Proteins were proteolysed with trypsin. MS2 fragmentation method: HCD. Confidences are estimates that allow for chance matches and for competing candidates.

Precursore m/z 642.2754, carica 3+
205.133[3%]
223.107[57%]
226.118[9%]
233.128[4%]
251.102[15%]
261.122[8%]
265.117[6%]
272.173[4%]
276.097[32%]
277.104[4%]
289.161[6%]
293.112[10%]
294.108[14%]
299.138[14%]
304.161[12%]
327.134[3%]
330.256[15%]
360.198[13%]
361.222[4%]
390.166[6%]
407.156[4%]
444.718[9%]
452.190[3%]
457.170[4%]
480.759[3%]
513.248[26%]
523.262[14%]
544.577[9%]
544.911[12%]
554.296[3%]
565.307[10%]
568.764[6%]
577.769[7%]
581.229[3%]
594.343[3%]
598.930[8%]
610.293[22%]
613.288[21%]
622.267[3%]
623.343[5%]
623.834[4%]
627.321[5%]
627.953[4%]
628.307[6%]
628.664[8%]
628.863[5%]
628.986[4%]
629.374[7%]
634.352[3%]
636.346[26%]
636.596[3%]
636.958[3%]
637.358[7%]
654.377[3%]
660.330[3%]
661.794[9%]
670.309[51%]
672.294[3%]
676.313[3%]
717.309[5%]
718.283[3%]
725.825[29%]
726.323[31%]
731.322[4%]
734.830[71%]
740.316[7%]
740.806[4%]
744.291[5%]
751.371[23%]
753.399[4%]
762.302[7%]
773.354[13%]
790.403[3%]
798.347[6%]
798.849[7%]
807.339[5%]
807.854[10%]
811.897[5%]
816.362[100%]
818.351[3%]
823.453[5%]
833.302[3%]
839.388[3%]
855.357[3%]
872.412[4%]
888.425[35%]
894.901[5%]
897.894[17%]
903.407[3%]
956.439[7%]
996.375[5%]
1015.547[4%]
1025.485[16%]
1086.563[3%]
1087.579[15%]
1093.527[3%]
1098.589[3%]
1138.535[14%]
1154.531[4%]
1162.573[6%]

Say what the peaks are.
361.222 = y3 +SVR, 565.307 = y5 +GF, 636.346 = y6 +A, 751.371 = y7 +D, 888.425 = y8 +H, 444.718 = y8++, 1025.485 = y9 +H, 513.248 = y9++, 1154.531 = y10 +E, 577.769 = y10++, 613.288 = y11++ +A, 670.309 = y12++ +N, 734.830 = y13++ +E, 816.362 = y14++ +Y, 544.577 = y14+++, 897.894 = y15++ +Y, 598.930 = y15+++, 294.108 = b2 +[Carbamyl]-SY, 457.170 = b3 +Y, 568.764 = y10-H2O++, 661.794 = y12-NH3++, 725.825 = y13-H2O++, 726.323 = y13-NH3++, 807.854 = y14-NH3++, 276.097 = b2-H2O, 636.596 = precursor-NH3+++, 265.117 = int(YE-CO), 293.112 = int(YE), 299.138 = int(YY-CO), 327.134 = int(YY), 407.156 = int(YEN), 452.190 = int(NAEH), 544.911 = y14+++ 13C

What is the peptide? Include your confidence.
[Carbamyl]-SYYENAEHHDAGFSVR
How sure: firm, 99%